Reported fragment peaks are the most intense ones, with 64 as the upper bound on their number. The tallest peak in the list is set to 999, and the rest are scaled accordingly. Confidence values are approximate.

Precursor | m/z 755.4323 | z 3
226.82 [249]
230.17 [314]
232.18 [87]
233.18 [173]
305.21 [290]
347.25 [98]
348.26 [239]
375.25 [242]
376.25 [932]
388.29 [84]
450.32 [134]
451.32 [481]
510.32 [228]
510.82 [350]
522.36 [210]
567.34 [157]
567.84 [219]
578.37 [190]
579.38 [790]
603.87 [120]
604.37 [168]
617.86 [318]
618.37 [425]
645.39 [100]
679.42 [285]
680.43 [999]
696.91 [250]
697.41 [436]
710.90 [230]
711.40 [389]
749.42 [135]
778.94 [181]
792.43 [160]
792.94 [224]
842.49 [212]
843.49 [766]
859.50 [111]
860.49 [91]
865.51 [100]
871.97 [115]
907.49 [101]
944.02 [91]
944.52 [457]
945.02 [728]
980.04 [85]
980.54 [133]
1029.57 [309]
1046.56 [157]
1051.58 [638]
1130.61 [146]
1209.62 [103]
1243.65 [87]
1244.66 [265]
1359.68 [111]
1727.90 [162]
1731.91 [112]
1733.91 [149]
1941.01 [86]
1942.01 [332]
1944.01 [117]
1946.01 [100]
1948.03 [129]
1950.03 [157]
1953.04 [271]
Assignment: (tmtpro)-APK(tmtpro)DNTWYTGAK(tmtpro)
Estimated confidence: very high, 99%
PTMs: a TMTpro tag on the N-terminus, a TMTpro tag on K3 and a TMTpro tag on K12; Theoretical neutral mass: 2263.2783 Da; Mass error: -1.4 ppm; Intensity explained: 52%; Neutral mass: 2263.275 Da; Peptide ends: one end was not made by the enzyme
Ion assignments: 305.21 tag ion; 348.26 a1; 376.25 b1; 451.32 y1; 510.82 b4++; 522.36 y2; 567.84 b5++; 579.38 y3; 618.37 b6++; 645.39 int PK(tmtpro)D; 680.43 y4; 711.40 b7++; 749.42 precursor-H2O+++; 792.94 b8++; 843.49 y5; 871.97 b10++; 907.49 b11++; 945.02 y11++; 1029.57 y6; 1046.56 int PK(tmtpro)DNTW; 1130.61 y7; 1244.66 y8; 1359.68 y9

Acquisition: Protein digestion was performed with trypsin. Spectra were acquired on Orbitrap Fusion Lumos.